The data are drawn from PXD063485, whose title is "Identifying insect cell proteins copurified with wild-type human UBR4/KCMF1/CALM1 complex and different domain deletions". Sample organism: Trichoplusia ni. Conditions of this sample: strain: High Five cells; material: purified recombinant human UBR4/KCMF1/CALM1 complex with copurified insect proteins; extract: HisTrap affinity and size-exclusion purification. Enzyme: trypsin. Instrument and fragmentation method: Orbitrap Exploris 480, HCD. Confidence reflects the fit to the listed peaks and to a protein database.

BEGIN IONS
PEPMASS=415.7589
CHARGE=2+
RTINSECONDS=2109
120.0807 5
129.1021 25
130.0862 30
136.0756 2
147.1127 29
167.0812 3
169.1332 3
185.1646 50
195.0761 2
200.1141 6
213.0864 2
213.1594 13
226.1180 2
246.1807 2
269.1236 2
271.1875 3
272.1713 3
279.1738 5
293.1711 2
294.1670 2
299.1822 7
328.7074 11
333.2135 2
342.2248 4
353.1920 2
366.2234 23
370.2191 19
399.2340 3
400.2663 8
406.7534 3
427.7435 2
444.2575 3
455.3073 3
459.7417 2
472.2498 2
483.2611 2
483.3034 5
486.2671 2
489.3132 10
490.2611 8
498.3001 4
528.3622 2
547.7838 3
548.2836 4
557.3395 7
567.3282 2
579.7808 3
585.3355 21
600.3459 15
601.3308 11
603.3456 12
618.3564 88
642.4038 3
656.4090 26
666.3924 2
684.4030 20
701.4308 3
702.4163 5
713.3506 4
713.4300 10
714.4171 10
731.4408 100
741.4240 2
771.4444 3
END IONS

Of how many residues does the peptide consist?
The peptide has 7 residues.

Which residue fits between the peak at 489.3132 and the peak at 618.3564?
For a gap of 129.0432, the match is glutamate (E), with residue mass 129.0426.

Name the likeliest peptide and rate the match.
VLERSVK (99%)

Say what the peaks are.
y(1) (147.1127) | y(2) (246.1807) | y(3) (333.2135) | y(4) (489.3132) | y(5) (618.3564) | y(6) (731.4408) | y(6)^2 (366.2234) | b(2) (213.1594) | b(4) (498.3001) | b(5) (585.3355) | b(5)^2 (293.1711) | b(6) (684.4030) | y(1)-18 (129.1021) | y(1)-17 (130.0862) | y(5)-18 (600.3459) | y(5)-17 (601.3308) | y(6)-18 (713.4300) | y(6)-17 (714.4171) | b(5)-18 (567.3282) | b(6)-18 (666.3924) | a(2) (185.1646) | a(5) (557.3395) | a(6) (656.4090) | prec-18^2 (406.7534) | int. LER (399.2340) | int. ERSV (472.2498) | int. LERS (486.2671)

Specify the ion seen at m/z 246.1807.
At m/z 246.1807: y(2), corresponding to the last 2 residues (VK), charge 1+.

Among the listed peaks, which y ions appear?
y1, y2, y3, y4, y5 and y6.

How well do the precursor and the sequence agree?
Theory gives m/z 415.7584; the error is then +1.3 ppm.

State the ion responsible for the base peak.
m/z 731.4408, ion y(6), the last 6 residues (LERSVK), charge 1+.